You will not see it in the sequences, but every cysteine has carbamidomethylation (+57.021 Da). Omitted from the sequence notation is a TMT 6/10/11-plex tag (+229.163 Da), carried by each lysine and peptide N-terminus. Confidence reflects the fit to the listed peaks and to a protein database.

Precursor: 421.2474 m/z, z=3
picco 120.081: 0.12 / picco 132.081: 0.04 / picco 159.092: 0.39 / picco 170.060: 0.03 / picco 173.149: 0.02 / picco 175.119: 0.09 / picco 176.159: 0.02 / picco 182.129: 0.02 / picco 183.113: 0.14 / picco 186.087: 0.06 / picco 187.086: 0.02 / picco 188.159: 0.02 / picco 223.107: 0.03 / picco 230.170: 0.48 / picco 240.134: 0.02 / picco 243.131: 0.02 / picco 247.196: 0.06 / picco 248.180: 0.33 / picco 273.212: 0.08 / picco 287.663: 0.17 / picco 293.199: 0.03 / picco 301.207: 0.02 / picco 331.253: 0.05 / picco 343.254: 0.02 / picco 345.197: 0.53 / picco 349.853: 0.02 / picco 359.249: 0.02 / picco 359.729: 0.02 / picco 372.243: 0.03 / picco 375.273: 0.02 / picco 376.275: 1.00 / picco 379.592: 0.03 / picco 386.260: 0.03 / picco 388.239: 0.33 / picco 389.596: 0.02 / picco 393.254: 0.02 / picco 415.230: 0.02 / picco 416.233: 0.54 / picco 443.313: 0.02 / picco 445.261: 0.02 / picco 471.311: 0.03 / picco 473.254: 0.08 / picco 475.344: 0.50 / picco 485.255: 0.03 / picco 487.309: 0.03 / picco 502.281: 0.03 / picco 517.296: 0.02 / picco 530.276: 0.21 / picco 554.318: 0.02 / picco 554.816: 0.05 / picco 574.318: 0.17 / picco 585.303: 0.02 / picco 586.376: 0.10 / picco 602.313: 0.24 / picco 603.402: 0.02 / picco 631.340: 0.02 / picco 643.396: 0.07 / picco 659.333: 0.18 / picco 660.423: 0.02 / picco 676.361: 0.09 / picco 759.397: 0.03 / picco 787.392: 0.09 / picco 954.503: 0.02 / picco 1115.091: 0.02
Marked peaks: y1 at 376.275 | b2 at 416.233 | b1 at 345.197 | y2 at 475.344 | tag ion at 230.170 | W immonium at 159.092 | a2 at 388.239 | b3 at 602.313 | b4 at 659.333 | a3 at 574.318 | y3-17 at 586.376 | b5 at 787.392 | y4-17 at 643.396 | internal GQ at 186.087 | a5 at 759.397 | y3 at 603.402 | y1-17 at 359.249 | y4 at 660.423 | a4 at 631.340
Ranked matches:
- DAWGQVK - firm
Formula: C52[13C]8H94N12[15N]2O15
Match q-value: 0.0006
Organism: Homo sapiens
Observed mass: 1260.720 Da

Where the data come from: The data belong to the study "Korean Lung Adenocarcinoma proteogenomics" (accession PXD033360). In terms of species, the sample is from Homo sapiens. Sample details: material: lung tissue; clinical group: never-smoker lung adenocarcinoma without EGFR or ALK alteration; extract: tryptic peptides, high-pH reversed-phase fraction, global proteome; fraction: 22. Cleaved with trypsin. Recorded with HCD fragmentation (instrument: Q Exactive).